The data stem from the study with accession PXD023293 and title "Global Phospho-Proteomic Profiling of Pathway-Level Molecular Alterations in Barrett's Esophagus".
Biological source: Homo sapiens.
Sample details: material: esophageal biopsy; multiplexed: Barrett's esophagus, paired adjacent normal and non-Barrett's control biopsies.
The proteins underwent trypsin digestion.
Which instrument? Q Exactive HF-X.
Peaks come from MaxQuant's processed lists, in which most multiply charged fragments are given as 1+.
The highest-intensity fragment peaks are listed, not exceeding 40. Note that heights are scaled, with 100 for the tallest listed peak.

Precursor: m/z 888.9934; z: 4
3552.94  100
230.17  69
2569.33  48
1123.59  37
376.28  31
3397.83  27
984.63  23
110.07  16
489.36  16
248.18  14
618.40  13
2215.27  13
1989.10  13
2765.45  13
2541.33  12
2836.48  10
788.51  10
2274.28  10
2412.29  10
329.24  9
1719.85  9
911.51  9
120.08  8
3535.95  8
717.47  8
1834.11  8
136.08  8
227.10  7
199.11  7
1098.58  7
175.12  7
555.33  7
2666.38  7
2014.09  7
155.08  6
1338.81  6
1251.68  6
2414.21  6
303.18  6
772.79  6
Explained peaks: 376.28 [y1+], 489.36 [y2+], 618.40 [y3+], 717.47 [y4+], 788.51 [y5+], 984.63 [y7+], 1834.11 [y12+], 2274.28 [y16+], 911.51 [b6+], 1123.59 [b8+], 1719.85 [b14+], 2569.33 [b19+], 2666.38 [b20+], 2765.45 [b21+], 2836.48 [b22+], 2541.33 [a19+], 3552.94 [p+], 199.11 [int. EP-CO], 227.10 [int. EP], 110.07 [imm H], 136.08 [imm Y], 230.17 [whole tag]
What it could be:
* [+229.1629]-MSHLGRPDGVPMPDK[+229.1629]YSLEPVAVELK[+229.1629] - 90%
Mods: a TMT 6/10/11-plex tag on the N-terminus, a TMT 6/10/11-plex tag on K15 and a TMT 6/10/11-plex tag on K26
Calculated monoisotopic mass: 3551.9453 Da
Precursor error: -0.2 ppm
Matched intensity: 74%
Protein match: Phosphoglycerate kinase 1 (PGK1, P00558)
Position in protein: 61-86
Protein's organism: Homo sapiens
Residues whose order the peaks leave open: M1-R6, P7-D8, G9-V10, P11-D14, K15-E19